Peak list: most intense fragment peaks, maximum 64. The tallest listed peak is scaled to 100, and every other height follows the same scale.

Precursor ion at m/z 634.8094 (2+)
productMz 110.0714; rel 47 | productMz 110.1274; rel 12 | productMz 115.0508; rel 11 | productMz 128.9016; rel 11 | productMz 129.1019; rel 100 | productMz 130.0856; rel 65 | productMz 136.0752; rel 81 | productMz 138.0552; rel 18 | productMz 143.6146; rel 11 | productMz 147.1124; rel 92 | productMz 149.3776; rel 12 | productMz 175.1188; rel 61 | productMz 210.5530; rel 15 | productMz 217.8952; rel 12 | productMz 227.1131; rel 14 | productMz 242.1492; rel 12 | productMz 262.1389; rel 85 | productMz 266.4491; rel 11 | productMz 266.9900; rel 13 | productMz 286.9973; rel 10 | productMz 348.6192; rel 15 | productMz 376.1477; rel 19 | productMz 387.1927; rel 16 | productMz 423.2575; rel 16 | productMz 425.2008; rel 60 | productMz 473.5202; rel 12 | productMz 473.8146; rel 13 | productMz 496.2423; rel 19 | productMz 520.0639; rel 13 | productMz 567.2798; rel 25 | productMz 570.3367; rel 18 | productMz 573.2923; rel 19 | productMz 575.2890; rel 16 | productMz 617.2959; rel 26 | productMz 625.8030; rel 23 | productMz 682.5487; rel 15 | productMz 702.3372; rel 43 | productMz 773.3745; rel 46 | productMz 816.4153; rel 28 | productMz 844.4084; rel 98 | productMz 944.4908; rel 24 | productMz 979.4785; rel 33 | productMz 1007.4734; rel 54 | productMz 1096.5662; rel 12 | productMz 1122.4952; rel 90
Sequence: SRESIEAAYDK
Assignment confidence: 99%
Lower-ranked matches: none found
PTMs: none | Elemental formula: C53H85N15O21 | Calculated mass: 1267.6044 Da | Share of listed intensity explained: 69% | Bond coverage: 6 of 10 | Protein match: Uncharacterized protein (AXG93_3415s1150, A0A176WGX9) | Precursor neutral mass: 1267.604 Da
Peak assignments: [(129.1019, "y1-H2O"), (844.4084, "b8"), (147.1124, "y1"), (1122.4952, "b10"), (262.1389, "y2"), (136.0752, "imm Y"), (130.0856, "y1-NH3"), (425.2008, "y3"), (1007.4734, "b9"), (773.3745, "b7"), (702.3372, "b6"), (979.4785, "a9"), (816.4153, "a8"), (567.2798, "y5"), (625.8030, "precursor-H2O(2+)"), (573.2923, "b5"), (496.2423, "y4"), (387.1927, "b7(2+)"), (227.1131, "b2-NH3")]

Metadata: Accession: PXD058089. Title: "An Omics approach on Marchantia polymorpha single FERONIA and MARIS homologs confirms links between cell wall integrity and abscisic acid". The sample derives from Marchantia polymorpha. Recorded for this sample: run type: fraction series; material: thallus with rhizoids; pooled conditions: Tak-1, Tak-2, Mpfer-1, Mpmri-1; extract: strong cation exchange fractionation; fraction: SCX fraction 8. Proteolysis: trypsin. Spectra were recorded on Q Exactive Plus using HCD fragmentation.